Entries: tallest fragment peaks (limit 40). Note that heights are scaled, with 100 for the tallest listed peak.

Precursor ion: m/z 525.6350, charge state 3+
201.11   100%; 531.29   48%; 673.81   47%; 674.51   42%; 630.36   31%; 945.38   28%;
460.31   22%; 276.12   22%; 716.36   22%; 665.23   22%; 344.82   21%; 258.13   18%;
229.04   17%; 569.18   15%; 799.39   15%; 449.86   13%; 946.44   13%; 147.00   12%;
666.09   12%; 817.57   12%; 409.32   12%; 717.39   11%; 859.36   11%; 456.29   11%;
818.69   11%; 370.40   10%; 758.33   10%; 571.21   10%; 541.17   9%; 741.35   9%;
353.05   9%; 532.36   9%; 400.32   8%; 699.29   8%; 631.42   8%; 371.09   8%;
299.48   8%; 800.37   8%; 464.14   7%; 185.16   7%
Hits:
1) DIARLFTQVAAIEK	near certain, 99%
Theoretical neutral mass: 1573.8828 Da
Share of listed intensity explained: 75%
Source protein: Rubredoxin (HMPREF0389_01209, D6GSX2)
Protein positions: 109-122
Annotated peaks: 147.00 is y1, 276.12 is y2, 460.31 is y4, 531.29 is y5, 630.36 is y6, 758.33 is y7, 859.36 is y8, 673.81 is y12 2+, 449.86 is y12 3+, 229.04 is b2, 456.29 is b4, 569.18 is b5, 716.36 is b6, 817.57 is b7, 409.32 is b7 2+, 945.38 is b8, 258.13 is y2-H2O, 741.35 is y7-NH3, 699.29 is b6-NH3, 799.39 is b7-H2O, 400.32 is b7-H2O 2+, 464.14 is b8-H2O 2+, 201.11 is a2, 532.36 is y5 isotope, 631.42 is y6 isotope, 717.39 is b6 isotope, 946.44 is b8 isotope

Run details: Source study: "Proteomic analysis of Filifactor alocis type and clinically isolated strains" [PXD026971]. Organism(s): Filifactor alocis. The study compares the whole proteomes of a Filifactor alocis reference strain and nine clinical oral isolates by label-free quantification, in triplicate cultures per strain. Strains carrying the RTX toxin gene ftxA are compared with strains lacking it. Sample details: material: cells; medium: fastidious anaerobe agar; time: 3 days; extract: tryptic digest (PreOmics iST). Enzyme used for proteolysis: trypsin. Instrument: Orbitrap Fusion; fragmentation: HCD. Expect fragment mass errors of up to 0.5 m/z.